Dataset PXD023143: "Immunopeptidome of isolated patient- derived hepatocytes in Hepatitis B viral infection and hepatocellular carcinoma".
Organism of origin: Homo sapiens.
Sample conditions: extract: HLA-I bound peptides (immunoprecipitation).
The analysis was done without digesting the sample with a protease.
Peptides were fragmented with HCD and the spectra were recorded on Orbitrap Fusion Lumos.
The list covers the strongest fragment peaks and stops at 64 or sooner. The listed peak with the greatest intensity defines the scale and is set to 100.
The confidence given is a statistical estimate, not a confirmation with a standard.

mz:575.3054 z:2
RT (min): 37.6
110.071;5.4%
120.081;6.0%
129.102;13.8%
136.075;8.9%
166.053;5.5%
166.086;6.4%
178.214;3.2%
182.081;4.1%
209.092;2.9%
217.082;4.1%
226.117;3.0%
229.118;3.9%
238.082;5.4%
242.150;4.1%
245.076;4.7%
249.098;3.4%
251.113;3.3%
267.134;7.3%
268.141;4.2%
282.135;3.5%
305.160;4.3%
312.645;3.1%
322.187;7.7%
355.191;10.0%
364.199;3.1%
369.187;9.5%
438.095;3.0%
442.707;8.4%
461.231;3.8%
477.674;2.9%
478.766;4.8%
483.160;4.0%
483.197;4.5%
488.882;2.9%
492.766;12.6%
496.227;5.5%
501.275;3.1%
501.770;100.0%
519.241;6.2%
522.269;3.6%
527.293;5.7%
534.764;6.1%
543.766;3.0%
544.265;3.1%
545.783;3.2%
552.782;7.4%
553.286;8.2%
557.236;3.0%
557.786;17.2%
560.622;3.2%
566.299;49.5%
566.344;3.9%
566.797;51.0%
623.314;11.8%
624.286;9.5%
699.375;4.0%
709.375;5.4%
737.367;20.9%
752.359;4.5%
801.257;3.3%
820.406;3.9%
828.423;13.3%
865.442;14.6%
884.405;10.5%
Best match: QRLETAERF
Est. probability: 99%
Modifications: none
Error: +2.1 ppm
Share of listed intensity explained: 35%
Bonds covered: 7 of 8
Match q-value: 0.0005
Protein: Mediator of RNA polymerase II transcription subunit 7 (MED7, O43513)
Taxon: Homo sapiens
Precursor neutral mass: 1148.596 Da
Peak labels: 120.08: F immonium, 166.09: y(1), 268.14: b(2)-NH3, 305.16: y(2)-NH3, 322.19: y(2), 492.77: b(8)^2, 522.27: y(4), 527.29: b(4), 566.30: precursor-H2O^2, 566.80: precursor-NH3^2, 623.31: y(5), 699.38: b(6), 752.36: y(6), 828.42: b(7), 865.44: y(7)